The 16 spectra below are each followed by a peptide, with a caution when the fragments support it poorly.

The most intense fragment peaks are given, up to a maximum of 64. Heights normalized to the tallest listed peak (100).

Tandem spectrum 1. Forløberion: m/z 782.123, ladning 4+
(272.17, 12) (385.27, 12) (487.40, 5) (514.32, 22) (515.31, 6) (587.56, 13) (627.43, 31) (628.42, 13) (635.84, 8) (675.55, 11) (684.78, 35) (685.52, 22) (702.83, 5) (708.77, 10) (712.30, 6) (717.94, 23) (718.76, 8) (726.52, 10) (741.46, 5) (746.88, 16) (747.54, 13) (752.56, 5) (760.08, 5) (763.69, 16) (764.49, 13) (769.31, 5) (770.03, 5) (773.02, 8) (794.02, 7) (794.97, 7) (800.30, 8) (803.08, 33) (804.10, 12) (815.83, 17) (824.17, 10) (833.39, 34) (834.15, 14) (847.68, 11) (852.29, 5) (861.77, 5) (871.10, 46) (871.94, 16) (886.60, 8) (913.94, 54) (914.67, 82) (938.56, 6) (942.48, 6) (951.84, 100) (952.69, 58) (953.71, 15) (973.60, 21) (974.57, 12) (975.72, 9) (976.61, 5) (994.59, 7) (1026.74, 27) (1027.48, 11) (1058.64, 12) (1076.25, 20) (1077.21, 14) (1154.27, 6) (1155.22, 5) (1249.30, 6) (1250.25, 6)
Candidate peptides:
#1 GTASHPWHDLHPGNDAPNFVSC(+57.02)VIEIPR isolated at M+2 [0.85]
Modifications: carbamidomethylation on C22; Protein: Soluble inorganic pyrophosphatase 2 (ppa2, Q949J1); Stretches of unproven order: G1-A16, P17-F19, P27-R28
Assignments: 272.17 y(2) | 385.27 y(3) | 514.32 y(4) | 627.43 y(5) | 726.52 y(6) | 886.60 y(7) | 973.60 y(8) | 487.40 y(8)^2+ | 847.68 b(16)^2+ | 1026.74 b(19)^2+ | 684.78 b(19)^3+ | 1076.25 b(20)^2+ | 717.94 b(20)^3+ | 746.88 b(21)^3+ | 1249.30 b(23)^2+ | 833.39 b(23)^3+ | 871.10 b(24)^3+ | 913.94 b(25)^3+ | 951.84 b(26)^3+ | 803.08 b(15)-H2O^2+ | 515.31 y(4) M+1 | 628.42 y(5) M+1 | 974.57 y(8) M+1

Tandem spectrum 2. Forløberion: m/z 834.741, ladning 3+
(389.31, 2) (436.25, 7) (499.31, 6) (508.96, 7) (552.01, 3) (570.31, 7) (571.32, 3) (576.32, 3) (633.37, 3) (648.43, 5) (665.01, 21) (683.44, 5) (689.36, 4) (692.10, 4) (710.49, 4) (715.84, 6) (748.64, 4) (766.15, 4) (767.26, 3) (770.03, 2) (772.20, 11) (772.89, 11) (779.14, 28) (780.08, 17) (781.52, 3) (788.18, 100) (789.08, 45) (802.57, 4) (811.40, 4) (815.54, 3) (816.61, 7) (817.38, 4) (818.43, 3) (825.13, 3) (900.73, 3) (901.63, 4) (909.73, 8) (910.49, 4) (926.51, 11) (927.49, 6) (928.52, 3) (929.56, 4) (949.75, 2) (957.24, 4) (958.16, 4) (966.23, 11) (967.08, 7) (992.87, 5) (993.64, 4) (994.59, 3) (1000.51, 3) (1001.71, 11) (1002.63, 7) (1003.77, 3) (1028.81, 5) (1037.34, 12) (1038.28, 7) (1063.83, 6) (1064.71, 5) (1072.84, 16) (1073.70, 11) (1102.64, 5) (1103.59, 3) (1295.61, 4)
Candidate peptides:
#1 ADAVAAALQDPSATSDRTEMPARR isolated at M+2 [0.90]
Modifications: none; Protein: Glucosamine/galactosamine-6-phosphate isomerase domain-containing protein (CHLRE_08g370650v5, A0A2K3DH97); Stretches of unproven order: A1-D2, A3-V4, P11-R24
Assignments: 788.18 y(14)^2+ | 909.73 y(16)^2+ | 966.23 y(17)^2+ | 1037.34 y(19)^2+ | 1072.84 y(20)^2+ | 772.20 y(22)^3+ | 570.31 b(7) | 683.44 b(8) | 811.40 b(9) | 926.51 b(10) | 779.14 y(14)-H2O^2+ | 1001.71 y(18)^2+ or b(20)^2+ | 571.32 b(7) M+1 | 927.49 b(10) M+1

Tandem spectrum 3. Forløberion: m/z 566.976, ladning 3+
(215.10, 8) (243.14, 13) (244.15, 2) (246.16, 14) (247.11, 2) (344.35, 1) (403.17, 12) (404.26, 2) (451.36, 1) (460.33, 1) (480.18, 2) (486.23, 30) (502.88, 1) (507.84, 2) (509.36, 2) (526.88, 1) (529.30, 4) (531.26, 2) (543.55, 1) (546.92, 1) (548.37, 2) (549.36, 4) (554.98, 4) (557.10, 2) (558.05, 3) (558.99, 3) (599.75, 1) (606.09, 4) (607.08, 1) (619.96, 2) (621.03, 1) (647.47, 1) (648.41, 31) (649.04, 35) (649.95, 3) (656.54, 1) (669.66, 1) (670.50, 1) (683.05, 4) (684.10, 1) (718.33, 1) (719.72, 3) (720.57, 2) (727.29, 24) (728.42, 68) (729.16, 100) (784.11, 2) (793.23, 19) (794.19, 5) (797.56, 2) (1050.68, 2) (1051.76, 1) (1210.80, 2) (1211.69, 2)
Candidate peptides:
#1 IEC(+57.02)PLALVDKVVDAR isolated at M+1 [0.99]
Modifications: carbamidomethylation on C3; Protein: Chloroplast sulfate-binding protein (Sbp, Q6QJE0); Stretches of unproven order: P4-D13, A14-R15
Assignments: 246.16 y(2) | 648.41 y(12)^2+ | 728.42 y(13)^2+ | 486.23 y(13)^3+ | 793.23 y(14)^2+ | 529.30 y(14)^3+ | 243.14 b(2) | 403.17 b(3) | 727.29 b(13)^2+ | 215.10 a(2) | 404.26 b(3) M+1

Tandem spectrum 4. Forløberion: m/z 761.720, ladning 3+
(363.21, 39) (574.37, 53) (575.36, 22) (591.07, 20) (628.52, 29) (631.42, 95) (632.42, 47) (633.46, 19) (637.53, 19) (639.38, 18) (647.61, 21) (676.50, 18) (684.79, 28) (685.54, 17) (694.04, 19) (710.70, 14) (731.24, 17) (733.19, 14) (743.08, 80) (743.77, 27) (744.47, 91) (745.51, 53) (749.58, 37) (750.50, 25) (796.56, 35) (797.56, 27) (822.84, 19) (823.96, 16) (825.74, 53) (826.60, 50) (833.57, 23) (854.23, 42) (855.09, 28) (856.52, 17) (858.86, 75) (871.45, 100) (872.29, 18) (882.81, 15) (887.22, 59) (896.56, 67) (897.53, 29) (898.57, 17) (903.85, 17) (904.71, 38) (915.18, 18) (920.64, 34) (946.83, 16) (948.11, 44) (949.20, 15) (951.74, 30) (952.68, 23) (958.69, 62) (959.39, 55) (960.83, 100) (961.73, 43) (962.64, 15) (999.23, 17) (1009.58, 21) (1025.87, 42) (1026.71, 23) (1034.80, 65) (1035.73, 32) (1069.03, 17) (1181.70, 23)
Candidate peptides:
#1 TLADC(+57.02)LKLEGATLEQYLSEK isolated at M+1 [0.85]
Modifications: carbamidomethylation on C5; Protein: Eukaryotic translation initiation factor 3 subunit K (CHLRE_12g515650v5, A8JHW7); Stretches of unproven order: T1-L2, D4-G10, A11-T12, E14-Q15, S18-K20
Assignments: 363.21 y(3) | 639.38 y(5) | 896.56 y(7) | 1009.58 y(8) | 1181.70 y(10) | 999.23 y(17)^2+ | 1034.80 y(18)^2+ | 637.53 b(12)^2+ | 694.04 b(13)^2+ | 822.84 b(15)^2+ | 903.85 b(16)^2+ | 960.83 b(17)^2+ | 684.79 y(12)^2+ or b(13)-H2O^2+

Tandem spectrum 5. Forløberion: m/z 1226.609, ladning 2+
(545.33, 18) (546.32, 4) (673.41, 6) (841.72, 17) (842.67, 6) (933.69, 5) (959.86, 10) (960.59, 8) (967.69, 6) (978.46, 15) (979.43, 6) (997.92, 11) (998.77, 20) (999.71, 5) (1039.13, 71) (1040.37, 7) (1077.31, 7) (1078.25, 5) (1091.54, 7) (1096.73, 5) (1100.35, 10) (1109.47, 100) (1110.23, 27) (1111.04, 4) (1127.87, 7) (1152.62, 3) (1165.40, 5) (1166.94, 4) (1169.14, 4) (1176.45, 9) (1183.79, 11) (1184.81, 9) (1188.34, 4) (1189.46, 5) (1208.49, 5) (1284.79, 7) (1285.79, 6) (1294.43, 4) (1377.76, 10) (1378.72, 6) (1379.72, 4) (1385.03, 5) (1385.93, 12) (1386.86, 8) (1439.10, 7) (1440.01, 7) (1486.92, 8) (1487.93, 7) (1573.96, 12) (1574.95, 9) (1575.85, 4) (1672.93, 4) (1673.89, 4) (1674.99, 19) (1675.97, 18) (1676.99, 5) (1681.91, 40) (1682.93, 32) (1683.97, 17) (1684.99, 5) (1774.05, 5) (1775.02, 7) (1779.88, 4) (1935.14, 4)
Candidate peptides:
#1 AYPWC(+57.02)VTSTTTSYFLKPTVTK isolated at M+1 [0.99]
Modifications: carbamidomethylation on C5; Protein: Uncharacterized protein (CHLRE_08g368850v5, A8J460); Stretches of unproven order: A1-Y2, P3-W4, F14-L15, P17-K21
Assignments: 545.33 y(5) | 673.41 y(6) | 933.69 y(8) | 1096.73 y(9) | 1183.79 y(10) | 1284.79 y(11) | 1385.93 y(12) | 1486.92 y(13) | 1573.96 y(14) | 1674.99 y(15) | 1774.05 y(16) | 967.69 y(17)^2+ | 1109.47 y(19)^2+ | 1100.35 y(19)-H2O^2+ | 546.32 y(5) M+1 | 1184.81 y(10) M+1 | 1285.79 y(11) M+1 | 1386.86 y(12) M+1 | 1487.93 y(13) M+1 | 1574.95 y(14) M+1 | 1675.97 y(15) M+1

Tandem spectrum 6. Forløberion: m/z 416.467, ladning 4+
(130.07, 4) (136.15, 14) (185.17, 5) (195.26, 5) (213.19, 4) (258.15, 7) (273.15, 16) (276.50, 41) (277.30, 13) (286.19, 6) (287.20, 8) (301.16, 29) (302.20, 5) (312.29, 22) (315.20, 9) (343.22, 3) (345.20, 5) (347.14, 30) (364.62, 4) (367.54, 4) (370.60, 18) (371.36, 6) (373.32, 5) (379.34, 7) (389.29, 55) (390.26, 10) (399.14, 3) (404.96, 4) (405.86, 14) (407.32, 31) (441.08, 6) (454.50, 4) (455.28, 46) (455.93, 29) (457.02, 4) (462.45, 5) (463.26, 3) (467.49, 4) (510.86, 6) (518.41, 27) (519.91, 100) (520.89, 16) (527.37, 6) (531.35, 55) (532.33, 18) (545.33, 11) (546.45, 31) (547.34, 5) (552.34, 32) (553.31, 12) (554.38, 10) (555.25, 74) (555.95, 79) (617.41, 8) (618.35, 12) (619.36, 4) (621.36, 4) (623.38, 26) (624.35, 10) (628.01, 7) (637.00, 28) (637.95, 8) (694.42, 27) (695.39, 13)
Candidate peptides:
#1 KSTAGHVEVEAYLEK isolated at M+2 [0.90]
Modifications: none; Stretches of unproven order: K1-E8, L13-K15
Assignments: 389.29 y(3) | 552.34 y(4) | 623.38 y(5) | 312.29 y(5)^2+ | 405.86 b(8)^2+ | 455.28 b(9)^2+ | 519.91 b(10)^2+ | 347.14 b(10)^3+ | 555.25 b(11)^2+ | 637.00 b(12)^2+ | 258.15 y(2)-H2O | 546.45 b(11)-H2O^2+ | 136.15 Y immonium | 390.26 y(3) M+1 | 553.31 y(4) M+1 | 624.35 y(5) M+1

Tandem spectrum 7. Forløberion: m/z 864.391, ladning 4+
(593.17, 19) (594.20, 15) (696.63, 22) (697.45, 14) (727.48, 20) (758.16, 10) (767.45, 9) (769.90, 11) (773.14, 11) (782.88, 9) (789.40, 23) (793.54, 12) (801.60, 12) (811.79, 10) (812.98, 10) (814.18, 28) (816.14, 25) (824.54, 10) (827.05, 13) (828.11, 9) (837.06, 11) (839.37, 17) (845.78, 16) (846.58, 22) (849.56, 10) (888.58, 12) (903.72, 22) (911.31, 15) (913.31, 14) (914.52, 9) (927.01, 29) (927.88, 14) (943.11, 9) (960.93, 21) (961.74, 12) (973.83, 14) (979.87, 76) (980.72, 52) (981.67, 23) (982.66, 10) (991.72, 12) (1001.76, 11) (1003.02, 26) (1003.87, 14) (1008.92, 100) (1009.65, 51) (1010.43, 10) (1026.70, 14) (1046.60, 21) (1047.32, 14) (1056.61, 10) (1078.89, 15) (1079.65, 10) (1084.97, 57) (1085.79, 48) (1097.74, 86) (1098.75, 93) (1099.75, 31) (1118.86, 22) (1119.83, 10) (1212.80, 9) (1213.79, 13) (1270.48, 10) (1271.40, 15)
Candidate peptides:
#1 VTDLSGTASAAHQQWMNHC(+57.02)C(+57.02)GLIWPHGFNR isolated at M+3 [0.25]
#2 VTDLSGTASAAHQQWMN(+0.98)HC(+57.02)C(+57.02)GLIWPHGFNR isolated at M+2 [0.10]
Assignments (top candidate): 727.48 y(6) | 913.31 y(7) | 1026.70 y(8) | 979.87 y(25)^3+ | 1008.92 y(26)^3+ | 1084.97 y(28)^3+ | 1213.79 b(22)^2+

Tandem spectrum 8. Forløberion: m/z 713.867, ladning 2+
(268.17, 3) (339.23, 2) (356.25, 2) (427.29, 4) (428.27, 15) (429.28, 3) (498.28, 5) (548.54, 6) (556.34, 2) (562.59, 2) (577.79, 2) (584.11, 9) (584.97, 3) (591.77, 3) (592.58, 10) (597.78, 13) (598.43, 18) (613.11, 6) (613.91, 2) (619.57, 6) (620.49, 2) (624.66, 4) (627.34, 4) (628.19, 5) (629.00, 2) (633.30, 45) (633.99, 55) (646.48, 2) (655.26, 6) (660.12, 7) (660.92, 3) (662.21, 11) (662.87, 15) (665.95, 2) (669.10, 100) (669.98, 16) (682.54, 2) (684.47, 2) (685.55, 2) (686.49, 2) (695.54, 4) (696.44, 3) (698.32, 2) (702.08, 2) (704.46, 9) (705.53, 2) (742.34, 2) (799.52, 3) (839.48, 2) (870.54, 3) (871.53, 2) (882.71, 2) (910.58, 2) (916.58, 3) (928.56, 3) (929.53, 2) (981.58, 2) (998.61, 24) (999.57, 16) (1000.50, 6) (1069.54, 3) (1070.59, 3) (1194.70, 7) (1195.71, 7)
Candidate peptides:
#1 AAAAAAAEDKQPVAAA isolated at M+1 [0.99]
Modifications: none; Protein: tRNA uridine 5-carboxymethylaminomethyl modification enzyme C-terminal subdomain domain-containing protein (CHLRE_10g428678v5, A0A2K3D9P2); Stretches of unproven order: P12-A16
Assignments: 428.27 y(5) | 556.34 y(6) | 684.47 y(7) | 799.52 y(8) | 928.56 y(9) | 999.57 y(10) | 1070.59 y(11) | 356.25 b(5) | 427.29 b(6) | 498.28 b(7) | 627.34 b(8) | 742.34 b(9) | 870.54 b(10) | 998.61 b(11) | 910.58 y(9)-H2O | 1195.71 y(13)-NH3 | 597.78 b(13)^2+ or y(13)-H2O^2+ | 633.30 b(14)^2+ or y(14)-H2O^2+ | 669.10 b(15)^2+ or y(15)-H2O^2+ | 704.46 precursor-H2O^2+ | 429.28 y(5) M+1 | 871.53 b(10) M+1 | 929.53 y(9) M+1 | 1000.50 y(10) M+1

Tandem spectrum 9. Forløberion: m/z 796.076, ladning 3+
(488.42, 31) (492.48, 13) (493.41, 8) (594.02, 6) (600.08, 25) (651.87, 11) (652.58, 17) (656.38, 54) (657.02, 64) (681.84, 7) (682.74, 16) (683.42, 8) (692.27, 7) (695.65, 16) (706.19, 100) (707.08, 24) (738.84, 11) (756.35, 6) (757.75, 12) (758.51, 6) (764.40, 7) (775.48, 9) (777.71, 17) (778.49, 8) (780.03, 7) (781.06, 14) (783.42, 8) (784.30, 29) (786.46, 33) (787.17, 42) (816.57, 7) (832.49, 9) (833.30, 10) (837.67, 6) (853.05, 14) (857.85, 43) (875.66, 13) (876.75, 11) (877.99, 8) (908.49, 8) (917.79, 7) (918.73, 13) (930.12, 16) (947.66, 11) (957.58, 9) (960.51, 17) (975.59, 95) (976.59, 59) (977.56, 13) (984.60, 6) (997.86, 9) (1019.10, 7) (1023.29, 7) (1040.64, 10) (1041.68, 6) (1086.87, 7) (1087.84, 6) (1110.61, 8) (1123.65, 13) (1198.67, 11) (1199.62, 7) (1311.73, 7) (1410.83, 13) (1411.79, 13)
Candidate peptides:
#1 SVGAAGGQEDIVNLVPTAAAATSTGK isolated at M+1 [0.90]
Modifications: none; Protein: Peptidase M11 gametolysin domain-containing protein (CHLRE_06g278165v5, A0A2K3DP12); Stretches of unproven order: S1-D10, I11-N13, P16-T17, A18-T22, S23-K26
Assignments: 777.71 y(9) | 975.59 y(11) | 488.42 y(11)^2+ | 757.75 y(16)^2+ | 1198.67 b(13) | 600.08 b(13)^2+ | 1311.73 b(14) | 656.38 b(14)^2+ | 1410.83 b(15) | 706.19 b(15)^2+ | 997.86 b(22)^2+ | 957.58 y(11)-H2O or a(11) | 976.59 y(11) M+1 | 1199.62 b(13) M+1 | 1411.79 b(15) M+1

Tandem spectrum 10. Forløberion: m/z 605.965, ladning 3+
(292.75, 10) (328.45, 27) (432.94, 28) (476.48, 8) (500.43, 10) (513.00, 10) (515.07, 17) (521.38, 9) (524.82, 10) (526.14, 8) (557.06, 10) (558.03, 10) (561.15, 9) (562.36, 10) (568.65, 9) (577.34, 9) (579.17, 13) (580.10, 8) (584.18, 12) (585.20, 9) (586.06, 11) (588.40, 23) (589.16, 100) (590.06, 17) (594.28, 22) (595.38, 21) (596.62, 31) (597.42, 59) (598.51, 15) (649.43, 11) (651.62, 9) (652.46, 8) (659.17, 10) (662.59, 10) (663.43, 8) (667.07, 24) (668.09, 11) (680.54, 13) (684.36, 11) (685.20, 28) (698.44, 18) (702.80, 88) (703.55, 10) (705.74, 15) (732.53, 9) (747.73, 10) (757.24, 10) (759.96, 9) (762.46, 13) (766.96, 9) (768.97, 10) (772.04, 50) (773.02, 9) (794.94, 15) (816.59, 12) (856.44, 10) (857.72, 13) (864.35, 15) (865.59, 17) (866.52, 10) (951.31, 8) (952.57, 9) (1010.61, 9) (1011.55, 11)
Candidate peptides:
#1 GKISIYEC(+57.02)PSMTMLGK isolated at M+1 [0.60]
Assignments: 680.54 y(6) | 864.35 y(8) | 432.94 y(8)^2+ | 513.00 y(9)^2+ | 577.34 y(10)^2+ | 951.31 b(8) | 476.48 b(8)^2+ | 524.82 b(9)^2+ | 684.36 b(12)^2+

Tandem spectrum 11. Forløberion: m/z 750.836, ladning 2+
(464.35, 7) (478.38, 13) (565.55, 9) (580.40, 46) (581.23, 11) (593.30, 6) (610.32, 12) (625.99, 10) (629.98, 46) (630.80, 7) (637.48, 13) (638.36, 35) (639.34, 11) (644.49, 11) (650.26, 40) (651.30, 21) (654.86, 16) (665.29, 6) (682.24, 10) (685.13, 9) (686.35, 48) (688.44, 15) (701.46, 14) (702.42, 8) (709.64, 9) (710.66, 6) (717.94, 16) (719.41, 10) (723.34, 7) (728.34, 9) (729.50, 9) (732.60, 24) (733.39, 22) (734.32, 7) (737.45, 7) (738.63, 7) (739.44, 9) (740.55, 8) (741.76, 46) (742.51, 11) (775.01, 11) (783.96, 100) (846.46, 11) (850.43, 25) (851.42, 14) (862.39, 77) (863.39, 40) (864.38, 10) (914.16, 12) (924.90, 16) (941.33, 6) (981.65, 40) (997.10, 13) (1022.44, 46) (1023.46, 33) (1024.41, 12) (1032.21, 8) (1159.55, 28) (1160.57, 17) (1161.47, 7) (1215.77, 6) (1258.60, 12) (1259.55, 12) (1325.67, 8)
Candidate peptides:
#1 LQVHC(+57.02)PDWSSDR isolated at M+1 [0.99]
Modifications: carbamidomethylation on C5; Protein: Uncharacterized protein (CHLRE_17g718650v5, A0A2K3CQ53); Stretches of unproven order: L1-Q2, P6-D7, S9-D11
Assignments: 464.35 y(4) | 650.26 y(5) | 862.39 y(7) | 1022.44 y(8) | 1159.55 y(9) | 580.40 y(9)^2+ | 1258.60 y(10) | 629.98 y(10)^2+ | 478.38 b(4) | 638.36 b(5) | 850.43 b(7) | 1325.67 b(11) | 610.32 a(5) | 741.76 precursor-H2O^2+ | 639.34 b(5) M+1 | 651.30 y(5) M+1 | 851.42 b(7) M+1 | 863.39 y(7) M+1 | 1023.46 y(8) M+1 | 1160.57 y(9) M+1 | 1259.55 y(10) M+1

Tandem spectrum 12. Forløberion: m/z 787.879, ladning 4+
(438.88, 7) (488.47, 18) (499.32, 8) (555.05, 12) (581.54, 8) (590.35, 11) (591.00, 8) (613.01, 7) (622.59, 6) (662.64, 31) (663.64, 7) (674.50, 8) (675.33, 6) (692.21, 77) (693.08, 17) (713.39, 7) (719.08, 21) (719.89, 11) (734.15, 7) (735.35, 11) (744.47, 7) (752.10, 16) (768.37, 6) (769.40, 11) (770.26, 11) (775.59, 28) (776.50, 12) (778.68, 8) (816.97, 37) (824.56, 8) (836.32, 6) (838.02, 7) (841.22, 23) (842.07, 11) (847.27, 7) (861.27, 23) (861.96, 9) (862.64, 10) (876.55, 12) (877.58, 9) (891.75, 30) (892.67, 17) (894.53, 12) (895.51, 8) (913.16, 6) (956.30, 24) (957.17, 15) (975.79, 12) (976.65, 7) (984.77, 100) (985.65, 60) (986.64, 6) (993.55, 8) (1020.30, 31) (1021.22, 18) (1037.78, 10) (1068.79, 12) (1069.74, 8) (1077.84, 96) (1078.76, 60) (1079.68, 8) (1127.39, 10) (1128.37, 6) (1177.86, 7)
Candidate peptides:
#1 KQEIYMTVDAGETMLLVDYDRNDADIK isolated at M+2 [0.95]
Modifications: none; Protein: Uncharacterized protein (CHLRE_16g685573v5, A8JBB0); Stretches of unproven order: K1-I4, Y5-M6, L15-V17, D18-K27
Assignments: 613.01 y(10)^2+ | 775.59 y(13)^2+ | 841.22 y(14)^2+ | 891.75 y(15)^2+ | 956.30 y(16)^2+ | 984.77 y(17)^2+ | 1020.30 y(18)^2+ | 1077.84 y(19)^2+ | 1127.39 y(20)^2+ | 1177.86 y(21)^2+ | 499.32 b(4) | 894.53 b(7) | 993.55 b(8) | 590.35 b(10)^2+ | 734.15 b(13)^2+ | 662.64 y(11)^2+ or b(5) | 719.08 y(12)^2+ or y(19)^3+ | 895.51 b(7) M+1

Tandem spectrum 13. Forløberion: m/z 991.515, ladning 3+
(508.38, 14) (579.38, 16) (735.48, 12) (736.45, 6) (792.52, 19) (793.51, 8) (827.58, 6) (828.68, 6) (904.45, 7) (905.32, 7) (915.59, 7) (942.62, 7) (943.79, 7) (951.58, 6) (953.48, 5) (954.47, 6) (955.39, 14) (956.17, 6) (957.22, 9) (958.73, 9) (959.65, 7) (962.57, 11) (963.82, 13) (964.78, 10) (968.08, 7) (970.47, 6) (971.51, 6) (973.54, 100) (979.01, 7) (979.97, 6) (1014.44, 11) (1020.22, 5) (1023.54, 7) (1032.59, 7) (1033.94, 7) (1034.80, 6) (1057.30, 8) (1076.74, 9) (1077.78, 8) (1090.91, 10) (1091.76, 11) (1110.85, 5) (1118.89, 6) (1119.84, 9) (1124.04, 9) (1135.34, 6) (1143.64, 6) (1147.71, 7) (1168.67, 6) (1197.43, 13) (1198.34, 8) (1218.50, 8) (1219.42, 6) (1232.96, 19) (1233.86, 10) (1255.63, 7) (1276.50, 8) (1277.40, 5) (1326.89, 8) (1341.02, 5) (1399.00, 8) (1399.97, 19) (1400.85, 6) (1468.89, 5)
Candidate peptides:
#1 VVGVDSSEAAVQLAAANAELNGLGGVASFVR isolated at M+1 [0.70]
#2 VVGVDSSEAAVQLAAANAELN(+0.98)GLGGVASFVR [0.15]
Protein: PUA domain-containing protein (CHLRE_16g649400v5, A0A2K3CSS2)
Assignments (top candidate): 508.38 y(4) | 579.38 y(5) | 735.48 y(7) | 792.52 y(8) | 962.57 y(10) | 1076.74 y(11) | 1014.44 b(11) | 1255.63 b(13) | 1326.89 b(14) | 1468.89 b(16) | 827.58 b(18)^2+ | 1090.91 b(23)^2+ | 1147.71 b(25)^2+ | 1197.43 b(26)^2+ | 1232.96 b(27)^2+ | 736.45 y(7) M+1 | 793.51 y(8) M+1 | 1077.78 y(11) M+1

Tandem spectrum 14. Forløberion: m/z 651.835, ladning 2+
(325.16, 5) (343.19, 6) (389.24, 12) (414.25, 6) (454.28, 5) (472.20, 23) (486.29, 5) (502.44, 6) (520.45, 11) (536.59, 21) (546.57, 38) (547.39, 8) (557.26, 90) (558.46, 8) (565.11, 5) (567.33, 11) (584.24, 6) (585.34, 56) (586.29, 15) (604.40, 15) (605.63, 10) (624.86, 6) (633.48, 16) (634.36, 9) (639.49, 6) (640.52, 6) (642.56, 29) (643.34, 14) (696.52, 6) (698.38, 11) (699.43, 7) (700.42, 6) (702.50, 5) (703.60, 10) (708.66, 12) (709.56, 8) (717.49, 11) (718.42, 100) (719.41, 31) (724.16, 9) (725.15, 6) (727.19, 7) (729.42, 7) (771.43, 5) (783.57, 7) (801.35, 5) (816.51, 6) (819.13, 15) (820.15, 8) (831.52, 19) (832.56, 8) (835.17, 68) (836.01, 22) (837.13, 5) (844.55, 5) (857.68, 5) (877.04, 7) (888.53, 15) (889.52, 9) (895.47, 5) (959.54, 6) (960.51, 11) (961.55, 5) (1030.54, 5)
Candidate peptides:
#1 DDPSAVIGSTALR isolated at M+1 [0.75]
Assignments: 604.40 y(6) | 717.49 y(7) | 816.51 y(8) | 536.59 y(11)^2+ | 486.29 b(5) | 585.34 b(6) | 698.38 b(7) | 567.33 b(6)-H2O | 642.56 precursor-H2O^2+ | 586.29 b(6) M+1

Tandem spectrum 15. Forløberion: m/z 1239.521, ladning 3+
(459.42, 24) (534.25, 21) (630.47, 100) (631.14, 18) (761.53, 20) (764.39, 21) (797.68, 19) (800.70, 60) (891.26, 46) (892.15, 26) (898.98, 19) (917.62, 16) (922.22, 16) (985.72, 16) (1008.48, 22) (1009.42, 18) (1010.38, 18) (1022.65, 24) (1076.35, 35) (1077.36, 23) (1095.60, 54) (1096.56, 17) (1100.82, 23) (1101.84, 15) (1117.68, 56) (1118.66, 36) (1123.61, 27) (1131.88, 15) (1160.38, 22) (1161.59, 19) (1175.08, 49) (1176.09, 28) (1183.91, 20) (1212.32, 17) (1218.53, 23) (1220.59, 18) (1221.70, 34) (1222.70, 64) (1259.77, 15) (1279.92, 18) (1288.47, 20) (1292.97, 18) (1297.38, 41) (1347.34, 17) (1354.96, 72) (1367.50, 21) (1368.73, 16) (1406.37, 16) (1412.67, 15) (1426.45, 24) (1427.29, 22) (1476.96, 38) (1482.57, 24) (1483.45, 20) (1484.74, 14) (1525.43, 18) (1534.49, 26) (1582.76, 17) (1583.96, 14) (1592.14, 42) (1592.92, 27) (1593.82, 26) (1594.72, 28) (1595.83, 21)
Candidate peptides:
#1 RVYDDDEDDEDDVYENEGPADAGVDRPTSSLTR isolated at M+1 [0.85]
Modifications: none; Protein: Uncharacterized protein (CHLRE_07g350950v5, A0A2K3DLC4); Stretches of unproven order: R1-D4, E7-D8, E10-D11, V13-E15, N16-E17, G18-D21, A22-G23, V24-D25, P27-R33
Assignments: 761.53 y(7) | 917.62 y(8) | 1259.77 y(12) | 630.47 y(12)^2+ | 800.70 y(16)^2+ | 922.22 y(18)^2+ | 1117.68 y(21)^2+ | 1175.08 y(22)^2+ | 1297.38 y(24)^2+ | 1354.96 y(25)^2+ | 1476.96 y(27)^2+ | 1534.49 y(28)^2+ | 1592.14 y(29)^2+ | 534.25 b(4) | 764.39 b(6) | 1008.48 b(8) | 1123.61 b(9) | 1367.50 b(11) | 1482.57 b(12) | 1292.97 b(23)^2+ | 1582.76 y(29)-H2O^2+ or y(16)-NH3 | 1483.45 b(12) M+1

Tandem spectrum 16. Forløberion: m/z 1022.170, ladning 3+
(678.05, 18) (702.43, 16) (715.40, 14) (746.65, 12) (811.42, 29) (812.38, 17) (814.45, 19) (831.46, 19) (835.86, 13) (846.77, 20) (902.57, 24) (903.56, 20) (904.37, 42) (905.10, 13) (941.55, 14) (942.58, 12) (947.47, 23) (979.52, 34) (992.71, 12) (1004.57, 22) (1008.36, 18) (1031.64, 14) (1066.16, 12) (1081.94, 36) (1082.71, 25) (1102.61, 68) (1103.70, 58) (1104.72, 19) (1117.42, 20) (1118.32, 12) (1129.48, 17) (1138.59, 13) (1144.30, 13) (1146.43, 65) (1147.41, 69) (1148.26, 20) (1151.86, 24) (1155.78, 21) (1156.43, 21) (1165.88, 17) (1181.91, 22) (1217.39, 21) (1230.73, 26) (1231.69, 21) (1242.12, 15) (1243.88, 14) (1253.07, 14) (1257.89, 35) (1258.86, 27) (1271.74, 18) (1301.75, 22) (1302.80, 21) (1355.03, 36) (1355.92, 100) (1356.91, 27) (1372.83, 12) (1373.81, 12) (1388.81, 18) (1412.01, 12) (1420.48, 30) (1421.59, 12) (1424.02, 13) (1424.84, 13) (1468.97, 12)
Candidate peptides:
#1 KPEPAGPTEEEIAAAEAAAKAEAEAAEAAAAK isolated at M+1 [0.99]
Modifications: none; Protein: NAD(P)-binding domain-containing protein (CHLRE_06g269050v5, A0A2K3DN68); Stretches of unproven order: P2-E3, P4-A15, E16-A17, A26-A30, A31-K32
Assignments: 702.43 y(8) | 831.46 y(9) | 902.57 y(10) | 1031.64 y(11) | 1102.61 y(12) | 1230.73 y(13) | 1301.75 y(14) | 1372.83 y(15) | 1355.03 y(29)^2+ | 979.52 y(31)^3+ | 746.65 b(15)^2+ | 846.77 b(17)^2+ | 1081.94 b(22)^2+ | 1117.42 b(23)^2+ | 1181.91 b(24)^2+ | 1217.39 b(25)^2+ | 1424.02 b(30)^2+ | 814.45 y(9)-NH3 | 1103.70 y(12) M+1 | 1231.69 y(13) M+1 | 1302.80 y(14) M+1 | 1373.81 y(15) M+1

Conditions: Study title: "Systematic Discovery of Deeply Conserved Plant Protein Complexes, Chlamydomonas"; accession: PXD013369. The sample under study is from Chlamydomonas reinhardtii. Co-fractionation mass spectrometry (CF-MS) of Chlamydomonas reinhardtii native protein extracts, used to find conserved plant protein complexes. Whole-organism extract of strain UTEX 90 was separated by size exclusion and by ion exchange chromatography. An attempted nuclear extract of the cell-wall-less strain UTEX 2337 was separated by size exclusion. Each fraction was analysed by LC-MS/MS. Experimental condition: run type: fraction series; strain: UTEX 2337 (cell wall-less); material: whole cells; extract: nuclear extract (CelLytic PN kit); method: size exclusion fractionation (BioSep-SEC-s4000), Orbitrap Fusion; fraction: 34. The enzyme used for digestion was trypsin. Fragments were measured at unit resolution, so match them within 0.5 m/z.